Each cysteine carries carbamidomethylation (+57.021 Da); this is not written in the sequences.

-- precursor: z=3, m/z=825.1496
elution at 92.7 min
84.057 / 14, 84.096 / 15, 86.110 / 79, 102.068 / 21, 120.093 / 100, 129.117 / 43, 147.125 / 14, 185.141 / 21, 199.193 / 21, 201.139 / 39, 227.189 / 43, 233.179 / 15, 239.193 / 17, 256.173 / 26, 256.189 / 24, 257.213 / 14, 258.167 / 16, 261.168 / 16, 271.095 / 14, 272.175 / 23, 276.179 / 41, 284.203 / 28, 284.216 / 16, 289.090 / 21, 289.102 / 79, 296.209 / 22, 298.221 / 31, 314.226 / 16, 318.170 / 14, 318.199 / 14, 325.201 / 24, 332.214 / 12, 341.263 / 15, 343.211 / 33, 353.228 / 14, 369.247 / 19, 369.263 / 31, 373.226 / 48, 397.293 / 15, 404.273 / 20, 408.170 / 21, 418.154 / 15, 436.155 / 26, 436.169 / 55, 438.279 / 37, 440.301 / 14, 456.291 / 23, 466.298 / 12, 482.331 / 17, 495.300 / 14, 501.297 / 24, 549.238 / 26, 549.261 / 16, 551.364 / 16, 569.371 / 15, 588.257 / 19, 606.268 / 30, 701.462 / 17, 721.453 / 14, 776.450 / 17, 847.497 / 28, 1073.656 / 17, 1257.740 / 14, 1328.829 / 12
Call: [+42.0106]-MEFLGLVLSLAAILIAFKKPEK
Estimated probability: 90%
Modifications: acetylation on the N-terminus; Formula: C119H197N25O29S; Precursor error: -6.5 ppm; Cleavages seen: 6 of 21; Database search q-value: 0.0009; Source protein: Dihydroneopterin aldolase (RGC53_01180, A0AAW8XBE0); Residues: 1-22; Taxon: Helicobacter pylori; Neutral mass: 2472.427 Da; Order not fixed by the main ion series: M1-S9, A11-I13, F17-K18, K19-K22
Peak annotations: y4 (501.297) | y13^2+ (721.453) | y6 (776.450) | y7 (847.497) | y9 (1073.656) | y12 (1328.829)

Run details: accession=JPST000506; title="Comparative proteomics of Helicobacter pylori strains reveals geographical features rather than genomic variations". Sample details: organism: Helicobacter pylori. Proteolysis was carried out with trypsin.